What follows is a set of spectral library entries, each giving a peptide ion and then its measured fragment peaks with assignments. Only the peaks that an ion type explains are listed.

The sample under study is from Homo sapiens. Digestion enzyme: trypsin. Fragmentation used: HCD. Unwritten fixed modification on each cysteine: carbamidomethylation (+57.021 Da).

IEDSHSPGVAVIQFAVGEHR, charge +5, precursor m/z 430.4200
120.081 43 imm. F
175.119 20 y1
191.118 15 int(FA-CO)
219.113 17 int(FA)
242.150 13 int(IQ)
299.159 20 y5++
312.178 44 y2
408.211 12 y7++
461.717 11 b9++
463.237 31 y8-H2O++
463.731 42 y8-NH3++
497.236 13 b10++
498.243 100 y4
597.311 51 y5
668.348 40 y6
669.282 12 b6
815.419 21 y7
823.359 20 b8
922.427 20 b9
993.465 46 b10
ID confidence: 99%

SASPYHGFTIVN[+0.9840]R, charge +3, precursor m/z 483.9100
110.072 33 imm. H
120.082 27 imm. F
131.082 100 a2
136.076 78 imm. Y
159.076 68 b2
175.119 42 y1
389.215 34 y3
472.751 93 y8++
502.299 16 y4
554.283 11 y9++
602.810 36 y10++
646.326 53 y11++
750.421 10 y6
807.436 100 y7
944.498 42 y8
ID confidence: 99%

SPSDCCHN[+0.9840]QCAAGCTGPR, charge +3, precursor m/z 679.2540
157.097 62 a2
185.092 39 b2
255.145 11 y2-NH3
329.194 17 y3
387.151 11 b4
430.242 21 y4
535.175 12 b9-H2O++
573.157 10 int(DCCH)
590.273 11 y5
647.294 91 y6
665.271 6 y12++
673.251 5 precursor-H2O+++
718.331 100 y7
745.295 11 y13++
789.370 76 y8
825.304 20 y14++
882.821 22 y15++
883.316 27 y15++ M+1
917.327 6 y16-H2O++
917.828 18 y16-NH3++
926.335 76 y16++
931.326 11 b17++
949.401 56 y9
1060.426 14 y10-NH3
1077.456 29 y10
1192.485 33 y11
1329.544 11 y12
ID confidence: 95%

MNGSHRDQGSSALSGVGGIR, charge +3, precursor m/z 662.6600
246.091 15 b2
402.247 22 y4
492.208 11 b9++
501.317 10 y5
535.727 17 b10++
558.337 46 y6
570.233 17 b11-H2O++
579.244 17 b11++
580.965 12 y18+++
605.755 25 b12-H2O++
614.761 53 b12++
618.980 15 y19+++
619.314 19 y19+++ M+1
645.371 100 y7
656.658 47 precursor-H2O+++
656.988 86 precursor-NH3+++
671.304 67 b13++
706.313 10 b14-NH3++
714.818 22 b14++
715.324 24 b14++ M+1
734.326 10 b15-H2O++
743.329 12 b15++
758.454 40 y8
792.864 9 b16++
793.366 10 b16++ M+1
798.922 13 y16++
829.495 14 y9
870.945 41 y18++
916.523 19 y10
927.964 32 y19++
ID confidence: 99%

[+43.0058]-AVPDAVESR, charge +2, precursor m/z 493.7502
115.052 4 b1
175.120 13 y1
214.120 6 b2
262.153 11 y2
284.127 5 int(PDA)
391.197 5 y3
490.264 6 y4
561.302 24 y5
676.335 34 y6
773.388 100 y7
ID confidence: 99%